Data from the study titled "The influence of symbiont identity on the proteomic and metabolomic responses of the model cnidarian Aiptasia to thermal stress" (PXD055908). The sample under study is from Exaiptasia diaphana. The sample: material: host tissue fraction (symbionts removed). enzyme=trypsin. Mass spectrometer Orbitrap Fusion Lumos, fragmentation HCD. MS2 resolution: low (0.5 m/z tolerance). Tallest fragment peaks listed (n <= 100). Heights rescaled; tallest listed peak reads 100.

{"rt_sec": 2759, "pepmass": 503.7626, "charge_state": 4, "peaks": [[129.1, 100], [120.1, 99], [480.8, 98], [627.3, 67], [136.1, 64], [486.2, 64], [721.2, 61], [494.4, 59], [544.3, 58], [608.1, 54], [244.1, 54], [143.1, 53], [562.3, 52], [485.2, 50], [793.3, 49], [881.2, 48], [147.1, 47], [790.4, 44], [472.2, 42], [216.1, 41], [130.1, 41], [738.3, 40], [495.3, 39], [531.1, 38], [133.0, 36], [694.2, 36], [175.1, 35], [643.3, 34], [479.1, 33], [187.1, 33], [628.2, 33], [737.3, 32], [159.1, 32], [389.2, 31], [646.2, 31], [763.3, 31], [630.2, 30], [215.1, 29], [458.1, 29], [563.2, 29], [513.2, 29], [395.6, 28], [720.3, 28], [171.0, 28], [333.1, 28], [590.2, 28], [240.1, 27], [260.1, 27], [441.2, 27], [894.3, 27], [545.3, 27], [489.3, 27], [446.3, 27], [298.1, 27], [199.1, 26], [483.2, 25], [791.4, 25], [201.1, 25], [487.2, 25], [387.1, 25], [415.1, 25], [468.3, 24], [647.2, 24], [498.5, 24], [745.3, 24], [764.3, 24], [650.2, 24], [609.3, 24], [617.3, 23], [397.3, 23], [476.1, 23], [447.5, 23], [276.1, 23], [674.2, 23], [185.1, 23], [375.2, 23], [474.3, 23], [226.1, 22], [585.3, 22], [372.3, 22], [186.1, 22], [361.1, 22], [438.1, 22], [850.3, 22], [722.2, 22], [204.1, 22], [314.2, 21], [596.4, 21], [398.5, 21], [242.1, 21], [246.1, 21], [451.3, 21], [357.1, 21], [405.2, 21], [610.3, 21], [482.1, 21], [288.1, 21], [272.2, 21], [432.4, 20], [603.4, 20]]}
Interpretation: (cam)-TGYVYRNPDVFVGDKPK (confidence 0.80) or TGYVYRNPD(cam)VFVGDKPK (confidence 0.05)
Protein's organism: Exaiptasia diaphana | Precursor neutral mass: 2011.021 Da
Fragment matches for the leading candidate: 147.1 y1; 244.1 y2; 372.3 y3; 544.3 y5; 643.3 y6; 790.4 y7; 608.1 y11++; 159.1 b1; 216.1 b2; 562.3 b9++; 763.3 b13++; 129.1 y1-H2O; 226.1 y2-H2O; 894.3 b7-NH3; 120.1 imm. F; 136.1 imm. Y; 545.3 y5 13C; 791.4 y7 13C